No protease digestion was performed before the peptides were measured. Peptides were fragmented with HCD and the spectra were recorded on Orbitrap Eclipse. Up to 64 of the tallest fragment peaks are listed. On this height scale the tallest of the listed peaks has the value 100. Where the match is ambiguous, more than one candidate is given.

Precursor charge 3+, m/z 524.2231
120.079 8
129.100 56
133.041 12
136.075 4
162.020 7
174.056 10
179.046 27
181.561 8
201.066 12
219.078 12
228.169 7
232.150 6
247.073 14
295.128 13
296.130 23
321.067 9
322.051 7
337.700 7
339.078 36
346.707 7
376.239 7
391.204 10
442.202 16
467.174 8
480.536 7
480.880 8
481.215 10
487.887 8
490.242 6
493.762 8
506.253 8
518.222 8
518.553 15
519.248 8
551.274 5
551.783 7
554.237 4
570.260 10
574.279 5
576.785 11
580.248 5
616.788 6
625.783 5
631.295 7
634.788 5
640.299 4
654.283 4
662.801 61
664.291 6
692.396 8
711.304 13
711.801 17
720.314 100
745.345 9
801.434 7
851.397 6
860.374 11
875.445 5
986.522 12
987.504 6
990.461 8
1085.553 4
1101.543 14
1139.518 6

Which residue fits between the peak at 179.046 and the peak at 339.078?
The observed gap, 160.032, agrees with the residue mass of cysteine (C) with carbamidomethylation, 160.031.

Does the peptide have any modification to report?
Yes; carbamidomethylation on C5, carbamidomethylation on C11 and carbamidomethylation on C12.

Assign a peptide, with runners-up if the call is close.
MDGQC(+57.02)KRDLKC(+57.02)C(+57.02) (prob. 0.99)

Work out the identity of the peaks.
133.04: immonium C(cam)
179.05: y1
219.08: a2
247.07: b2
321.07: y2-H2O
339.08: y2
442.20: y10(3+)
467.17: y3
490.24: y7(2+)
518.22: precursor-H2O(3+)
518.55: precursor-NH3(3+)
570.26: y8(2+)
580.25: y4
616.79: b10(2+)
625.78: y9-NH3(2+)
654.28: y10-NH3(2+)
662.80: y10(2+)
711.30: y11-H2O(2+)
711.80: y11-NH3(2+)
720.31: y11(2+)
851.40: y6
1139.52: y8